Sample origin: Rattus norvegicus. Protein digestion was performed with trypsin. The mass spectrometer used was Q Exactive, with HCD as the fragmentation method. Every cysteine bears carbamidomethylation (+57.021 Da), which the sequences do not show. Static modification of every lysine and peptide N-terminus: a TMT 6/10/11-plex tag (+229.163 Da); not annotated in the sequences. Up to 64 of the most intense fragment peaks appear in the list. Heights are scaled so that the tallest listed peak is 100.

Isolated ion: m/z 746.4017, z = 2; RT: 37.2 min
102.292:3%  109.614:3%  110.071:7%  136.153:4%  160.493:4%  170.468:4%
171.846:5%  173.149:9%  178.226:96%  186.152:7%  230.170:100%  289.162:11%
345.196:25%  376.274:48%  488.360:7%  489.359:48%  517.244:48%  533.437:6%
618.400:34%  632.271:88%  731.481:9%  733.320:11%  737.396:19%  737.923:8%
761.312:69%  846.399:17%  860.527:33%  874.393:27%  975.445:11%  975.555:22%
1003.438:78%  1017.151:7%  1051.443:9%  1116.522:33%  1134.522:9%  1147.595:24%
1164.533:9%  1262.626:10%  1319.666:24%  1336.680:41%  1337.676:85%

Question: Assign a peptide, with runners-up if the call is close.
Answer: DGDDEIELK
Confidence in the match: 99%

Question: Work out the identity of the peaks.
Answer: {"376.274": "y1", "489.359": "y2", "618.400": "y3", "731.481": "y4", "860.527": "y5", "975.555": "y6", "1147.595": "y8", "345.196": "b1", "517.244": "b3", "632.271": "b4", "761.312": "b5", "874.393": "b6", "1003.438": "b7", "1116.522": "b8", "733.320": "a5", "846.399": "a6", "975.445": "a7", "737.396": "precursor-H2O 2+", "230.170": "cleaved tag"}

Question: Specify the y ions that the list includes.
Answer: y1, y2, y3, y4, y5, y6 and y8.

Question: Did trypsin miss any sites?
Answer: None present.

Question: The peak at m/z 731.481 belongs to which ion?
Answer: m/z 731.481 represents y4, namely the last 4 residues (IELK), charge 1+.

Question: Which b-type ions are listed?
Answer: b1, b3, b4, b5, b6, b7 and b8.